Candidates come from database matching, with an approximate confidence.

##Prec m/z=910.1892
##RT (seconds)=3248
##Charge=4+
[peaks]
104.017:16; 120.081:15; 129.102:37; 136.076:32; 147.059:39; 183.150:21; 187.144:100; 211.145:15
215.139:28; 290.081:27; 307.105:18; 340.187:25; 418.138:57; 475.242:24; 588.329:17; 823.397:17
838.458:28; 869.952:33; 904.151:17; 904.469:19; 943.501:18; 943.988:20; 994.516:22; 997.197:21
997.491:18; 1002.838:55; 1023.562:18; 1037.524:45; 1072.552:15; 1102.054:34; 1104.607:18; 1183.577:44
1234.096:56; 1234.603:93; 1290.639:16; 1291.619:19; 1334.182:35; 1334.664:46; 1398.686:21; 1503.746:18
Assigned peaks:
- y4, 475.242
- y5 +L, 588.329
- y7 +LH, 838.458
- y16²⁺, 869.952
- y19²⁺ +STF, 1037.524
- y20²⁺ +E, 1102.054
- y21²⁺ +Y, 1183.577
- y22²⁺ +T, 1234.096
- y23²⁺ +L, 1290.639
- y24²⁺ +S, 1334.182
- y25²⁺ +E, 1398.686
- y27²⁺ +PL, 1503.746
- y27³⁺, 1002.838
- b2 +TI, 215.139
- a2, 187.144
- PL-CO internal, 183.150
- PL internal, 211.145
- C[+71.0371]D internal, 290.081
- PLE internal, 340.187
- C[+71.0371]DQ internal, 418.138
- imm F, 120.081
- imm Y, 136.076
- y22²⁺ iso1, 1234.603
Top hit: TIC[+71.0371]DQPLESLTYESTFGALEKASEDLHLGWGR [0.35]
Observed mass: 3636.728 Da

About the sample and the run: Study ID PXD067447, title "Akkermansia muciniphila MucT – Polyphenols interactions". Origin (species): Akkermansia muciniphila ATCC BAA-835. Conditions of this sample: strain: MucT (ATCC BAA-835); material: cells; medium: basal medium; treatment: vehicle control; time: 21 h. Proteins were proteolysed with trypsin. Fragmentation: HCD; instrument: Orbitrap Exploris 480.